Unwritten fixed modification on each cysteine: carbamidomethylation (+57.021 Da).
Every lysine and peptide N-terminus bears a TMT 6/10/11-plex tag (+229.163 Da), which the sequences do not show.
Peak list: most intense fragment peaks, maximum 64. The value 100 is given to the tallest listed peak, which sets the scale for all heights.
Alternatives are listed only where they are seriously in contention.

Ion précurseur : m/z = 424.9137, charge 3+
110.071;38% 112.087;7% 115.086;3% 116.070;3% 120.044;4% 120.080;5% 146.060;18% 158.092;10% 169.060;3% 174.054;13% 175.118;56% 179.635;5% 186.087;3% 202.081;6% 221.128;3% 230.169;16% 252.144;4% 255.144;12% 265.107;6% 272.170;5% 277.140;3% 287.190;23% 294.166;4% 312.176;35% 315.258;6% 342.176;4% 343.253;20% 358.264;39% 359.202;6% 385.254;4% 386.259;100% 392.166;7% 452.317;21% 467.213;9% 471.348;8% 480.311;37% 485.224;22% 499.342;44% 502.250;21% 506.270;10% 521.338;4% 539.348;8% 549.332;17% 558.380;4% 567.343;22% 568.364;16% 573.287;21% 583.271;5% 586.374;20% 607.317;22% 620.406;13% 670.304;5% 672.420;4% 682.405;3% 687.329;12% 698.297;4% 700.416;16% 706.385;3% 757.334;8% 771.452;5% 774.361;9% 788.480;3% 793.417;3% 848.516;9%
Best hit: IHSVTFSPR
Certainty: 0.99
Modifications: only the fixed ones
Calculated monoisotopic mass: 1271.7189 Da
Explained intensity: 37%
Bonds covered: 8 of 8
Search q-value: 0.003
From protein: CARD domain-containing protein (NEMVEDRAFT_v1g160179, A7RLM8)
Location: 942-950
Protein's organism: Nematostella vectensis
Measured neutral mass: 1271.719 Da
Fragment ions: 175.118 = y_1, 110.071 = imm(H), 480.311 = b_2, 607.317 = y_5, 567.343 = b_3, 452.317 = a_2, 343.253 = b_1, 549.332 = b_3-H2O, 230.169 = tag ion, 255.144 = y_2-NH3, 158.092 = y_1-NH3, 506.270 = y_4, 539.348 = a_3, 112.087 = imm(R-NH3), 315.258 = a_1, 359.202 = y_3, 120.080 = imm(F), 272.170 = y_2, 342.176 = y_3-NH3, 706.385 = y_6, 793.417 = y_7

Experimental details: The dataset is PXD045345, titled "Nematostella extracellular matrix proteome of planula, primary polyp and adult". The sample material stems from Nematostella vectensis. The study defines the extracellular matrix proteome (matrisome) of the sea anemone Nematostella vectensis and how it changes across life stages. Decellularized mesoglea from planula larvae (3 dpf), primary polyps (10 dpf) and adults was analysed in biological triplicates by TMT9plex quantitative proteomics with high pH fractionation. Conditions of this sample: material: decellularized mesoglea (extracellular matrix). The enzyme used for digestion was trypsin. The data come from Q Exactive.